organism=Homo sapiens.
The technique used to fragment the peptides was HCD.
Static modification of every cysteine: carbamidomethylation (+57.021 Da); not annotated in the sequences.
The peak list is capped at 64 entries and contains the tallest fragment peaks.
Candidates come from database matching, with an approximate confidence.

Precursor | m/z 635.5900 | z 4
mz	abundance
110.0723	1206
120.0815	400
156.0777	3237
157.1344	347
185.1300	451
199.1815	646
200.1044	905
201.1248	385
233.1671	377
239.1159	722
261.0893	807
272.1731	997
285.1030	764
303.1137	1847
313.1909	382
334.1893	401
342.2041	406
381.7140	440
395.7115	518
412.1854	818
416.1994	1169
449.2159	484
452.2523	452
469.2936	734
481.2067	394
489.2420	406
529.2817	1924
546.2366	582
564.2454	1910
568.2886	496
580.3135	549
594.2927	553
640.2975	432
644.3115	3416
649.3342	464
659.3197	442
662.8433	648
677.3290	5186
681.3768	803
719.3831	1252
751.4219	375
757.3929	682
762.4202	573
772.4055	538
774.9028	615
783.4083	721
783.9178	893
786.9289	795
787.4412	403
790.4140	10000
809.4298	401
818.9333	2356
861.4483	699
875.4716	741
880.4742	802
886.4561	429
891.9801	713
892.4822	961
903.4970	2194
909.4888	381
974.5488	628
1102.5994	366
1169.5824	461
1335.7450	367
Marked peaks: y1 at 156.0777, y2 at 303.1137, y3 at 416.1994, y4 at 529.2817, y5 at 644.3115, y6 at 757.3929, y11++ at 662.8433, y12++ at 719.3831, y13++ at 783.4083, y14++ at 818.9333, y15++ at 875.4716, b3 at 334.1893, b4 at 449.2159, b5 at 564.2454, b6 at 677.3290, b7 at 790.4140, b7++ at 395.7115, b8 at 903.4970, b8++ at 452.2523, b10 at 1102.5994, b16++ at 891.9801, y2-CH4SO at 239.1159, y2-H2O at 285.1030, y5-CH4SO at 580.3135, y13-NH3++ at 774.9028, y14-CH4SO++ at 786.9289, b5-H2O at 546.2366, b6-H2O at 659.3197, b7-H2O at 772.4055, a6 at 649.3342, a7 at 762.4202, internal IA-CO at 157.1344, internal IA at 185.1300, internal AQ at 200.1044, internal IAQ at 313.1909, internal DIL at 342.2041, internal PGQE at 412.1854, internal AQLR at 469.2936, internal HDDI at 481.2067, internal DLLM[+15.9949] at 489.2420, internal PGQEID at 640.2975, immonium H at 110.0723, b16++ isotope at 892.4822
Sequences that fit:
#1 PVHDDILIAQLRPGQEIDLLM[+15.9949]H (0.99)
Mods: oxidation on M21
Monoisotopic mass: 2538.3264 Da
Precursor error: +1.8 ppm
Share of listed intensity explained: 82%
Taxon: Homo sapiens
Order taken from the database: P1-H3, R12-E16